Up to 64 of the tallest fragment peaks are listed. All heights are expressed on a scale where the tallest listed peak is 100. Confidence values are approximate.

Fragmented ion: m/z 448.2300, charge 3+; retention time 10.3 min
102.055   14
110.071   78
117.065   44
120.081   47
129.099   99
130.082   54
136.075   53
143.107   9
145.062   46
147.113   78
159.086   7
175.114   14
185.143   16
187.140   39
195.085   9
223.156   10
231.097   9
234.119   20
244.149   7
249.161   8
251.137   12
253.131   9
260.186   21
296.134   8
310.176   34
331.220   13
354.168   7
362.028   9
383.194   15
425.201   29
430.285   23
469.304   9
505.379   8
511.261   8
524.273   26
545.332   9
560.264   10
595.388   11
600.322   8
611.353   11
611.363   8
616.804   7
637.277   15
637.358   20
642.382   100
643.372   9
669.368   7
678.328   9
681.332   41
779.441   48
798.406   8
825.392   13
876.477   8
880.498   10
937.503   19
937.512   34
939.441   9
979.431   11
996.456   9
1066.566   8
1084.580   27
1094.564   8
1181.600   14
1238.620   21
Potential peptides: {"SGNFGTHPDVALK": 0.99}
Mods: none | Monoisotopic mass: 1341.6677 Da | Share of listed intensity explained: 42% | Backbone bonds with an ion: 8 of 12 | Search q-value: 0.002 | Measured neutral mass: 1341.668 Da
Peak identities:
  110.07 imm H
  117.07 a2
  120.08 imm F
  145.06 b2
  147.11 y1
  296.13 int GTH
  383.19 int PDVA
  545.33 y5
  642.38 y6
  779.44 y7
  880.50 y8
  937.51 y9
  1066.57 y10-H2O
  1084.58 y10
  1181.60 y11-NH3
  1238.62 y12-NH3

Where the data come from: Protease for the digest: trypsin.